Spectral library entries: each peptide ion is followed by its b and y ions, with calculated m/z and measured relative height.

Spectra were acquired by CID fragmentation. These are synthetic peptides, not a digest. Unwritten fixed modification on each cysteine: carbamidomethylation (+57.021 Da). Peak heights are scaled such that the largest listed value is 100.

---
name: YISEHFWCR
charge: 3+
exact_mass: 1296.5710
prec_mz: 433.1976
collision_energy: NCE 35
peak_mz: [175.119, 261.118, 277.155, 315.648, 334.652, 335.150, 364.187, 389.182, 403.182, 467.703, 482.222, 511.219, 521.229, 562.237, 567.761, 630.288, 668.297, 777.357, 805.356]
I: [1, 1, 14, 1, 3, 3, 1, 1, 5, 1, 1, 100, 1, 1, 15, 1, 1, 1, 1]
assignment: ["y1", "y3(2+)", "b2", "b5(2+)", "y4(2+)", "y2", "b3", "b6(2+)", "y5(2+)", "y6(2+)", "b7(2+)", "y7(2+)", "y3", "b8(2+)", "y8(2+)", "b5", "y4", "b6", "y5"]

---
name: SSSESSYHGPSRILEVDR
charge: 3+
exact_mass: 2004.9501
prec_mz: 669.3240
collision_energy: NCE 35
peak_mz: [195.111, 262.103, 290.146, 316.174, 372.716, 389.214, 391.146, 433.170, 478.178, 494.283, 510.207, 518.257, 542.809, 565.210, 571.320, 631.341, 639.849, 688.315, 721.381, 728.273, 744.425, 744.857, 764.897, 808.413, 809.379, 858.913, 865.332, 872.934, 900.526, 916.450, 922.354, 959.966, 987.558, 1019.406, 1084.611, 1106.438, 1141.632, 1441.755, 1744.861]
I: [1, 1, 1, 1, 1, 7, 2, 1, 2, 2, 1, 3, 14, 1, 47, 8, 51, 3, 12, 1, 6, 6, 24, 81, 16, 2, 16, 43, 1, 100, 5, 3, 1, 1, 1, 1, 1, 1, 1]
assignment: ["y3(2+)", "b3", "y2", "y5(2+)", "y6(2+)", "y3", "b4", "b8(2+)", "b5", "y8(2+)", "b10(2+)", "y4", "y9(2+)", "b6", "y10(2+)", "y5", "y11(2+)", "b13(2+)", "y12(2+)", "b7", "y6", "b14(2+)", "y13(2+)", "y14(2+)", "b15(2+)", "b16(2+)", "b8", "y15(2+)", "y7", "y16(2+)", "b9", "y17(2+)", "y8", "b10", "y9", "b11", "y10", "y12", "y15"]

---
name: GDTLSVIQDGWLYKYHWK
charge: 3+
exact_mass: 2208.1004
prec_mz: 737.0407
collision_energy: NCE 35
peak_mz: [274.103, 317.161, 333.192, 381.208, 387.187, 462.740, 470.251, 474.219, 519.282, 573.288, 612.322, 633.314, 640.832, 686.372, 698.346, 761.409, 762.375, 814.430, 818.917, 868.451, 870.436, 911.967, 924.473, 929.457, 938.965, 968.509, 986.479, 1019.033, 1032.005, 1037.557, 1076.547, 1172.558, 1280.657, 1285.642, 1395.684, 1448.706, 1739.864]
I: [4, 1, 1, 1, 2, 1, 1, 3, 1, 4, 1, 1, 3, 2, 7, 1, 16, 1, 55, 31, 3, 100, 1, 1, 1, 20, 1, 6, 1, 1, 1, 1, 1, 1, 1, 1, 1]
assignment: ["b3", "y4(2+)", "y2", "y5(2+)", "b4", "y6(2+)", "y3", "b5", "y7(2+)", "b6", "y8(2+)", "y4", "y9(2+)", "b7", "y10(2+)", "y5", "y11(2+)", "b8", "y12(2+)", "y13(2+)", "b15(2+)", "y14(2+)", "y6", "b9", "b16(2+)", "y15(2+)", "b10", "y16(2+)", "b17(2+)", "y7", "y17(2+)", "b11", "y9", "b12", "y10", "b13", "b15"]